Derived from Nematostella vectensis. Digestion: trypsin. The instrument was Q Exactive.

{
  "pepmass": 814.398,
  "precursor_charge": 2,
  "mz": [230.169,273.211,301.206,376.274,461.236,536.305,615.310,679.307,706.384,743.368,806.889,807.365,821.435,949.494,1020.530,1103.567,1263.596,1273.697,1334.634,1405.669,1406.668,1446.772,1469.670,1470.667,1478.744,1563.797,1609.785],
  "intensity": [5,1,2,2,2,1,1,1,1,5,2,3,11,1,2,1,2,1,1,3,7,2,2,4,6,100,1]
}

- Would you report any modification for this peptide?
  Yes - a TMT 6/10/11-plex tag on the N-terminus, carbamidomethylation on C2, oxidation on M3, carbamidomethylation on C9 and a TMT 6/10/11-plex tag on K10.

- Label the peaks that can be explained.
  376.274: y1 +K(+229.16)
536.305: y2 +C(+57.02)
821.435: y5 +PST
949.494: y6 +Q
1020.530: y7 +A
301.206: b1 +(+229.16)-A
461.236: b2 +C(+57.02)
679.307: b4 +M(+15.99)A
807.365: b5 +Q
1103.567: y8-64
1263.596: y9-64
615.310: b4-64
743.368: b5-64
273.211: a1
230.169: cleaved tag

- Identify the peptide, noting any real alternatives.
  (+229.16)-AC(+57.02)M(+15.99)AQPSTC(+57.02)K(+229.16)
Probability: 90%

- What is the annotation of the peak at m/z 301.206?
  At m/z 301.206 the ion is b1, which denotes the first residue (A), charge 1+.

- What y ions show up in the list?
  y1, y2, y5, y6 and y7.

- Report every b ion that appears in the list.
  b1, b2, b4 and b5.

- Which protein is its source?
  Uncharacterized protein (NEMVEDRAFT_v1g177334, A7RFX6), residues 185 to 194.